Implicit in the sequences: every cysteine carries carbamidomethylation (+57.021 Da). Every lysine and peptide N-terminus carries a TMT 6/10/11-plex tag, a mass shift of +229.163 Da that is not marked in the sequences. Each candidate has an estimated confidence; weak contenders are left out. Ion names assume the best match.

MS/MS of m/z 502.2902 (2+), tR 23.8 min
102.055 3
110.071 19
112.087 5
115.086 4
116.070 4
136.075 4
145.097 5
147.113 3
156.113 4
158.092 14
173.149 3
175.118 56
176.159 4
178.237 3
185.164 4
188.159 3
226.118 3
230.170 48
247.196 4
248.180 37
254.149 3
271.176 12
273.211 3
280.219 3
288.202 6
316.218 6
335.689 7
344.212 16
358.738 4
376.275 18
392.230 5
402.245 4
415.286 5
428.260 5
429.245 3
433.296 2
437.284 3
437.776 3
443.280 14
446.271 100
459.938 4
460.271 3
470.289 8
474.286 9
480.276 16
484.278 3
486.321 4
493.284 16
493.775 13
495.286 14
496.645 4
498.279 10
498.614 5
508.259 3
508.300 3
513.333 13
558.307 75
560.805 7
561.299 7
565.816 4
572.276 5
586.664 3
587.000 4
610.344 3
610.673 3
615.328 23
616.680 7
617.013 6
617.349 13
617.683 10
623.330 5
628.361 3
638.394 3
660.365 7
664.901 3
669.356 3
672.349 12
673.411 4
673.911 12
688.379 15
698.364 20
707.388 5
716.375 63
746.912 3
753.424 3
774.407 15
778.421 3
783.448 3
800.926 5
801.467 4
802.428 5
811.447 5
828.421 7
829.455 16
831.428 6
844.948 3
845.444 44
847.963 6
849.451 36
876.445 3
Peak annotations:
| m/z | ion |
|---|---|
| 175.118 | y1 +R |
| 288.202 | y2 +I |
| 446.271 | y4 +GT |
| 561.299 | y5 +D |
| 660.365 | y6 +V |
| 344.212 | b1 +N |
| 443.280 | b2 +V |
| 558.307 | b3 +D |
| 615.328 | b4 +G |
| 716.375 | b5 +T |
| 829.455 | b6 +I |
| 158.092 | y1-NH3 |
| 271.176 | y2-NH3 |
| 428.260 | y4-H2O |
| 429.245 | y4-NH3 |
| 698.364 | b5-H2O |
| 811.447 | b6-H2O |
| 316.218 | a1 |
| 415.286 | a2 |
| 688.379 | a5 |
| 801.467 | a6 |
| 493.284 | precursor-H2O++ |
| 493.775 | precursor-NH3++ |
| 112.087 | immonium R-NH3 |
| 230.170 | intact tag |
Proposed sequence: NVDGTIR, 0.99
Elemental formula: C39[13C]4H75N12[15N]O14
Theoretical neutral mass: 1002.5661 Da
Mass error: -0.3 ppm
Matched intensity: 52%
Bond coverage: 6 of 6
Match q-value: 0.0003
From protein: Aldo-keto reductase family 1 member A1 (AKR1A1, A0ABI8A098)
Organism: Felis catus
Order taken from the database: none

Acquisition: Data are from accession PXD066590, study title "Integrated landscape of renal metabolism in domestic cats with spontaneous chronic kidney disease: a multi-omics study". The specimen is from Felis catus. Sample conditions: material: kidney cortex. Digestion enzyme: trypsin. Note that the instrument was Orbitrap Fusion Lumos.